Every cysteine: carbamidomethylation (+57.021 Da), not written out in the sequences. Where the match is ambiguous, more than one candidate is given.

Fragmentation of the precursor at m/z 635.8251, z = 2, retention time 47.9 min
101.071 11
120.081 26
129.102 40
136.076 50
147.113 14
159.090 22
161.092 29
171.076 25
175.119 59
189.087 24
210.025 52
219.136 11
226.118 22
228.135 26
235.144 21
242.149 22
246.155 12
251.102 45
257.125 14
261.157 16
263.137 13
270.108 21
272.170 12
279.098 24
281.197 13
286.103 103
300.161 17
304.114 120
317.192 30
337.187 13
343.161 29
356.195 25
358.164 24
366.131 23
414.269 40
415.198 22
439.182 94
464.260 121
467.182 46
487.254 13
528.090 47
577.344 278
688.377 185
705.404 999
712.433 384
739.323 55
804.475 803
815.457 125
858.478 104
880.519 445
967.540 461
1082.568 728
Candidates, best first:
  TSDYVQLFAAR (99%)
Elemental formula: C57H87N15O18
Monoisotopic mass: 1269.6354 Da
Protein: Uncharacterized protein (CHLRE_08g360900v5, A8J493)
Protein's organism: Chlamydomonas reinhardtii
Measured neutral mass: 1269.636 Da
Residues the ladder does not order: T1-S2
Labelled peaks:
101.071 11 immonium Q
120.081 26 immonium F
129.102 40 ?
136.076 50 immonium Y
147.113 14 ?
159.090 22 ?
161.092 29 a_2
171.076 25 b_2-H2O
175.119 59 y_1
189.087 24 b_2
210.025 52 ?
219.136 11 ?
226.118 22 ?
228.135 26 int VQ
235.144 21 int YV-CO
242.149 22 int QL
246.155 12 y_2
251.102 45 int DY-CO
257.125 14 ?
261.157 16 ?
263.137 13 int YV
270.108 21 ?
272.170 12 ?
279.098 24 int DY
281.197 13 ?
286.103 103 b_3-H2O
300.161 17 y_3-NH3
304.114 120 b_3
317.192 30 y_3
337.187 13 ?
343.161 29 ?
356.195 25 ?
358.164 24 ?
366.131 23 int SDY
414.269 40 ?
415.198 22 ?
439.182 94 a_4
464.260 121 y_4
467.182 46 b_4
487.254 13 ?
528.090 47 ?
577.344 278 y_5
688.377 185 y_6-NH3
705.404 999 y_6
712.433 384 ?
739.323 55 ?
804.475 803 y_7
815.457 125 ?
858.478 104 ?
880.519 445 ?
967.540 461 y_8
1082.568 728 y_9

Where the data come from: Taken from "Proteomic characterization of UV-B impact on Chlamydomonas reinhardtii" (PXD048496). Species sampled: Chlamydomonas reinhardtii. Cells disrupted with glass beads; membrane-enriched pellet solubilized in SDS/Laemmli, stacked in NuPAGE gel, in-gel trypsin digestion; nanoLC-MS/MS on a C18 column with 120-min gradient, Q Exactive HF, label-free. Sample conditions: material: cells, membrane-enriched pellet; treatment: UV-B; time: 16 h; medium: High Salt Medium. Proteins were cut into peptides with trypsin. For these measurements the instrument was Q Exactive HF.